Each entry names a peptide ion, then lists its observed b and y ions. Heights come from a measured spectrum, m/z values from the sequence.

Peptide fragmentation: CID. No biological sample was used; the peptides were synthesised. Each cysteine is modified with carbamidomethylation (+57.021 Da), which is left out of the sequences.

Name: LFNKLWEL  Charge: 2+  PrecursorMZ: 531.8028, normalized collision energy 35
```
mass 261.160 h 250 label b2
mass 375.203 h 30 label b3
mass 401.727 h 250 label y6^2+
mass 447.224 h 150 label y3
mass 466.255 h 549 label b7^2+
mass 475.261 h 90 label y7^2+
mass 503.298 h 370 label b4
mass 560.308 h 30 label y4
mass 616.382 h 130 label b5
mass 688.403 h 50 label y5
mass 802.446 h 999 label y6
mass 931.504 h 350 label b7
mass 949.514 h 70 label y7
```

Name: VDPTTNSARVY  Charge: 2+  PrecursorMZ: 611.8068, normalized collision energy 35
```
mass 281.150 h 30 label y2
mass 355.185 h 80 label y6^2+
mass 437.251 h 30 label y3
mass 471.736 h 60 label b9^2+
mass 504.759 h 999 label y9^2+
mass 508.288 h 30 label y4
mass 514.251 h 20 label b5
mass 521.270 h 130 label b10^2+
mass 562.273 h 40 label y10^2+
mass 595.320 h 70 label y5
mass 628.294 h 10 label b6
mass 709.363 h 40 label y6
mass 786.363 h 10 label b8
mass 810.410 h 40 label y7
mass 911.458 h 10 label y8
mass 942.464 h 50 label b9
mass 1008.511 h 60 label y9
mass 1041.532 h 20 label b10
```

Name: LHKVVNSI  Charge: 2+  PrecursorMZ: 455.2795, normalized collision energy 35
```
mass 219.134 h 90 label y2
mass 251.150 h 480 label b2
mass 333.177 h 80 label y3
mass 346.216 h 30 label b6^2+
mass 379.245 h 40 label b3
mass 389.732 h 210 label b7^2+
mass 398.737 h 999 label y7^2+
mass 432.245 h 170 label y4
mass 478.314 h 70 label b4
mass 531.314 h 50 label y5
mass 577.382 h 160 label b5
mass 659.409 h 639 label y6
mass 691.425 h 110 label b6
mass 778.457 h 30 label b7
mass 796.468 h 60 label y7
```

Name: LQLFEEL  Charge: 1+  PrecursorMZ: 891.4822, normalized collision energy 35
```
mass 261.145 h 40 label y2
mass 355.234 h 120 label b3
mass 390.187 h 150 label y3
mass 502.302 h 160 label b4
mass 537.255 h 120 label y4
mass 631.345 h 410 label b5
mass 650.340 h 340 label y5
mass 760.388 h 999 label b6
mass 778.398 h 40 label y6
```

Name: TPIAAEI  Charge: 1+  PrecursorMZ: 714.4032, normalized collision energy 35
```
mass 312.192 h 120 label b3
mass 332.182 h 10 label y3
mass 383.229 h 210 label b4
mass 403.219 h 40 label y4
mass 454.266 h 400 label b5
mass 516.303 h 20 label y5
mass 583.309 h 999 label b6
mass 613.356 h 40 label y6
```

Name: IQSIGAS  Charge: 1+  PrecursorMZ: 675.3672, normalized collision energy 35
```
mass 234.108 h 30 label y3
mass 242.150 h 160 label b2
mass 329.182 h 390 label b3
mass 347.193 h 100 label y4
mass 434.225 h 569 label y5
mass 442.266 h 360 label b4
mass 499.287 h 210 label b5
mass 562.283 h 20 label y6
mass 570.325 h 999 label b6
```

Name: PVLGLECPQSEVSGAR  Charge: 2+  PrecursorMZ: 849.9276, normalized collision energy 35
```
mass 303.178 h 30 label y3
mass 310.213 h 50 label b3
mass 367.234 h 90 label b4
mass 390.210 h 100 label y4
mass 480.318 h 110 label b5
mass 489.278 h 100 label y5
mass 545.751 h 40 label y10^2+
mass 609.361 h 270 label b6
mass 610.272 h 60 label y11^2+
mass 618.321 h 60 label y6
mass 666.814 h 20 label y12^2+
mass 695.325 h 20 label y13^2+
mass 705.353 h 130 label y7
mass 751.867 h 589 label y14^2+
mass 769.391 h 330 label b7
mass 801.401 h 30 label y15^2+
mass 833.411 h 40 label y8
mass 930.464 h 999 label y9
mass 994.503 h 60 label b9
mass 1081.535 h 30 label b10
mass 1090.495 h 899 label y10
mass 1210.577 h 50 label b11
mass 1219.537 h 589 label y11
mass 1309.646 h 80 label b12
mass 1332.621 h 110 label y12
mass 1389.643 h 310 label y13
mass 1396.678 h 30 label b13
mass 1502.727 h 80 label y14
mass 1524.736 h 40 label b15
```

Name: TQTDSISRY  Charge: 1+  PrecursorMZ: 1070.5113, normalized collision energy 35
```
mass 425.214 h 10 label y3
mass 538.298 h 30 label y4
mass 625.330 h 999 label y5
mass 646.304 h 10 label b6
mass 740.357 h 40 label y6
mass 841.405 h 20 label y7
mass 889.437 h 190 label b8
mass 969.464 h 10 label y8
```

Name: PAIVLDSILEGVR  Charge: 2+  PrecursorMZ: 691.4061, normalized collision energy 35
```
mass 274.187 h 20 label y2
mass 282.181 h 290 label b3
mass 331.209 h 240 label y3
mass 381.250 h 360 label b4
mass 460.251 h 310 label y4
mass 494.334 h 270 label b5
mass 573.336 h 420 label y5
mass 607.361 h 30 label y11^2+
mass 609.361 h 280 label b6
mass 696.393 h 40 label b7
mass 773.452 h 460 label y7
mass 809.477 h 100 label b8
mass 888.479 h 999 label y8
mass 922.561 h 150 label b9
mass 1001.563 h 949 label y9
mass 1051.603 h 170 label b10
mass 1100.631 h 549 label y10
mass 1108.625 h 50 label b11
mass 1207.693 h 120 label b12
mass 1213.715 h 240 label y11
mass 1284.752 h 40 label y12
```

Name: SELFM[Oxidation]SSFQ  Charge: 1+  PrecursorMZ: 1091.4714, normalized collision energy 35
```
mass 468.209 h 75 label y4
mass 477.234 h 43 label b4
mass 615.244 h 172 label y5
mass 624.270 h 226 label b5
mass 711.302 h 183 label b6
mass 762.313 h 559 label y6
mass 798.334 h 279 label b7
mass 875.397 h 236 label y7
mass 945.402 h 999 label b8
```

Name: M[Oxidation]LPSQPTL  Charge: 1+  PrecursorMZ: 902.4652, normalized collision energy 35
```
mass 330.202 h 60 label y3
mass 358.180 h 30 label b3
mass 445.212 h 30 label b4
mass 458.261 h 50 label y4
mass 545.293 h 70 label y5
mass 573.270 h 589 label b5
mass 642.346 h 999 label y6
mass 670.323 h 30 label b6
mass 771.371 h 150 label b7
```